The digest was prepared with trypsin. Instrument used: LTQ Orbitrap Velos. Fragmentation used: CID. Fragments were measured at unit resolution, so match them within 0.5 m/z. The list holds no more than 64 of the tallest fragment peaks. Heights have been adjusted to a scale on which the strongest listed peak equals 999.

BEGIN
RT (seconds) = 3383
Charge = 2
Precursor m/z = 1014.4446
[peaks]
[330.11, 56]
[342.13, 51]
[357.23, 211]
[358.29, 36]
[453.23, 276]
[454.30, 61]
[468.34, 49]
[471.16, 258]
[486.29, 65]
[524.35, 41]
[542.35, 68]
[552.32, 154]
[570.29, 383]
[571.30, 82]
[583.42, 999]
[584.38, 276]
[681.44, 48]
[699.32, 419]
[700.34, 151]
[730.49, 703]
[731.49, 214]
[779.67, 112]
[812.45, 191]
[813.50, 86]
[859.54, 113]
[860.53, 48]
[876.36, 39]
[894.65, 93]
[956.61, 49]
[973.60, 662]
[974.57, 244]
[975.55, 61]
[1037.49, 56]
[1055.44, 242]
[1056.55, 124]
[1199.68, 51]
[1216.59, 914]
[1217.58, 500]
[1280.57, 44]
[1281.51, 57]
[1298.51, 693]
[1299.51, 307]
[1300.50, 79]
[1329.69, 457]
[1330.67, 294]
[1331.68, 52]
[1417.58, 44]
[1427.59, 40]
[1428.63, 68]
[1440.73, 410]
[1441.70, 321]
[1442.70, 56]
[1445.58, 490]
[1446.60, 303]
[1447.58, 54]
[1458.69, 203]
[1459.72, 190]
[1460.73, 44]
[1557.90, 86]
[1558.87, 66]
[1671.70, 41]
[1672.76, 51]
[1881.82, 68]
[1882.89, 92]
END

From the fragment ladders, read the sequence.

From precursor m/z 1014.4446 and charge 2+, the neutral mass comes to 2026.875 Da.

y series, C-terminal residue first, counted from water plus a proton (19.018):
y ion 357.23: +338.21 = a stretch of undetermined residues
y ion 486.29: +129.06 = E
y ion 583.42: +97.13 = P
y ion 730.49: +147.07 = F
y ion 859.54: +129.05 = E
y ion 973.60: +114.06 = N
y ion 1216.59: +242.99 = tentatively D + K/Q, or E + N, or G + W, or R + S, order unknown
y ion 1329.69: +113.10 = L/I
y ion 1458.69: +129.00 = E
y ion 1557.90: +99.21 = V
The last y ion falls 469.98 short of MH+, which corresponds to a stretch of undetermined residues

b series from the N-terminal end, starting value H+ (1.007):
b ion 342.13: +341.12 = a stretch of undetermined residues
b ion 471.16: +129.03 = E
b ion 570.29: +99.13 = V
b ion 699.32: +129.03 = E
b ion 812.45: +113.13 = L/I
b ion 1055.44: +242.99 = tentatively D + K/Q, or E + N, or G + W, or R + S, order unknown
b ion 1298.51: +243.07 = tentatively D + K/Q, or E + N, or G + W, or R + S, order unknown
b ion 1445.58: +147.07 = F
b ion 1671.70: +226.12 = tentatively E + P, or L/I + L/I, order unknown
b ion 1881.82: +210.12 = tentatively L/I + P, order unknown
MH+ less water exceeds the last b ion by 128.05, corresponding to K/Q

What the steps support is <gap 341.12>EVEL<gap 242.99>NEFPE<gap 210.12>(K/Q); they leave the rest open. I and L are not distinguished.

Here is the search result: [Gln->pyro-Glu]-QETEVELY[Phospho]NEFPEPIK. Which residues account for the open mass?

Gap 341.12 -> [Gln->pyro-Glu]-QET (341.122)
Gap 242.99 -> Y[Phospho] (243.030)
Gap 210.12 -> PI (210.137)
Its calculated mass is 2026.881 Da, and the precursor gives 2026.875.

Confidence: confident, 99%
Ions assigned: b3 = 342.13; y3 = 357.23; y3 13C = 358.29; b4-H2O = 453.23; y4-H2O = 468.34; b4 = 471.16; y4 = 486.29; a5 = 542.35; b5-H2O = 552.32; b5 = 570.29; b5 13C = 571.30; y5 = 583.42; y5 13C = 584.38; b6-H2O = 681.44; b6 = 699.32; b6 13C = 700.34; y6 = 730.49; y6 13C = 731.49; y12²⁺ = 779.67; b7 = 812.45; b7 13C = 813.50; y7 = 859.54; y7 13C = 860.53; y14²⁺ = 894.65; y8-NH3 = 956.61; y8 = 973.60; y8 13C = 974.57; b8-H2O = 1037.49; b8 = 1055.44; b8 13C = 1056.55; y9-NH3 = 1199.68; y9 = 1216.59; y9 13C = 1217.58; b10-H2O = 1280.57; b10-NH3 = 1281.51; b10 = 1298.51; b10 13C = 1299.51; y10 = 1329.69; y10 13C = 1330.67; a11 = 1417.58; b11-H2O = 1427.59; b11-NH3 = 1428.63; b11 = 1445.58; b11 13C = 1446.60; y11 = 1458.69; y11 13C = 1459.72; y12 = 1557.90; y12 13C = 1558.87; b13 = 1671.70; b13 13C = 1672.76; b15 = 1881.82; b15 13C = 1882.89